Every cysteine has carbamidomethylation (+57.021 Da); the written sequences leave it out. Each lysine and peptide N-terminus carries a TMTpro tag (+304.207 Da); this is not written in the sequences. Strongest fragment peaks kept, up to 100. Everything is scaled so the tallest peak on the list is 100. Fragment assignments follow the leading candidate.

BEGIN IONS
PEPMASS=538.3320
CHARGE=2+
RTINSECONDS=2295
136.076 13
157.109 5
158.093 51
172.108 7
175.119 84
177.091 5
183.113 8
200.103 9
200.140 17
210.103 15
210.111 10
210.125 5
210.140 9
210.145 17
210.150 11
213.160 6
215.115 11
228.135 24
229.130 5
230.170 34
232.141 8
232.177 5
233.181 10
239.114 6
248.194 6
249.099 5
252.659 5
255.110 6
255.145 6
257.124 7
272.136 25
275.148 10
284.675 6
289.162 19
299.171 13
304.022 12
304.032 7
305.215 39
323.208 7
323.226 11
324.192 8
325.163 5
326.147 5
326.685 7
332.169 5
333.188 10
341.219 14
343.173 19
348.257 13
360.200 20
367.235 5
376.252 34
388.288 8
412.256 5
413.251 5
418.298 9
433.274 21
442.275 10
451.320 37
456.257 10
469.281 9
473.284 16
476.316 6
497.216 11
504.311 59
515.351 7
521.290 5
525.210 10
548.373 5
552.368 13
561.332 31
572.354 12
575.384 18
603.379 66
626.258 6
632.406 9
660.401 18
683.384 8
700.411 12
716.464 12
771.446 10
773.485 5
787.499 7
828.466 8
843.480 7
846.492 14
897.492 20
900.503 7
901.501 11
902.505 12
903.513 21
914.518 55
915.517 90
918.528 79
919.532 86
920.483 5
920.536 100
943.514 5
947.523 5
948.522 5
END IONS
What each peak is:
y1-H2O	157.109
y1-NH3	158.093
y1	175.119
y2-NH3	215.115
y2	232.141
y3-NH3	272.136
y3	289.162
internal LAGG	299.171
whole tag	305.215
internal QVL	341.219
y4-NH3	343.173
a1	348.257
y4	360.200
b1	376.252
internal QVLA	412.256
y5-NH3	456.257
y5	473.284
a2	476.316
b2	504.311
y6	572.354
a3	575.384
b3	603.379
y7-NH3	683.384
y7	700.411
b4	716.464
b5	787.499
Match: AQVLAGGR (99%)
Precursor error: +2.2 ppm
Intensity explained: 35%
Residues the ladder does not order: none

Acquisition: The biological source of the sample is Rattus norvegicus. Recorded for this sample: strain: Wistar (RjHan:WI), male; material: liver; fraction: 1. Cleavage enzyme: trypsin. MS/MS on Q Exactive HF, fragmentation by HCD.